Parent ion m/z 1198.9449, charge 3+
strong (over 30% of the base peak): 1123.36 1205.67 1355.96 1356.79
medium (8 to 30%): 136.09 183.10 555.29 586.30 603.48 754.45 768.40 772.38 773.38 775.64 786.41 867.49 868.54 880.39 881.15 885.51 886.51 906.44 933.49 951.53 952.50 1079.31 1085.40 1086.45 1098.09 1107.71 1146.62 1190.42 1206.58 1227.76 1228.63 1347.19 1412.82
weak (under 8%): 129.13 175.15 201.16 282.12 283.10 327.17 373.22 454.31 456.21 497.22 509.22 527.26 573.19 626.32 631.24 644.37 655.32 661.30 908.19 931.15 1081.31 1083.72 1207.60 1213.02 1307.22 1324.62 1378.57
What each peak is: 129.13 [y1-H2O] | 201.16 [y2-NH3] | 282.12 [b3-H2O] | 573.19 [b6] | 603.48 [y12^2] | 626.32 [b7-H2O] | 644.37 [b7] | 754.45 [b8-H2O] | 768.40 [b16^2] | 772.38 [b8] | 773.38 [b8 M+1] | 775.64 [y16^2 or y24-H2O^3] | 867.49 [b9-H2O] | 868.54 [b9-H2O M+1] | 880.39 [y18^2] | 885.51 [b9] | 886.51 [b9 M+1] | 906.44 [y9] | 931.15 [y19^2] | 1079.31 [y22^2] | 1107.71 [y23^2] | 1205.67 [y12] | 1206.58 [y12 M+1] | 1307.22 [y27^2] | 1355.96 [y28^2]
Peptide matches:
1. VSLGDTAQIPSALQGPQATPLAASDPSDSAATTEKAK: 90%
Mods: none
Monoisotopic mass: 3593.8061 Da
Error: +1.9 ppm
Bonds covered: 12 of 36
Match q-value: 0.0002
Taxon: Mus musculus
Observed mass: 3593.813 Da

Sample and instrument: Sample species: Mus musculus. Sample details: strain: TX1072 female embryonic stem cell line or derived clone; material: embryonic stem cell nuclear extract; extract: anti-FLAG immunoprecipitation, on-bead digest. Protease: trypsin. Measured on Orbitrap Fusion (HCD). MS2 resolution: low (0.5 m/z tolerance).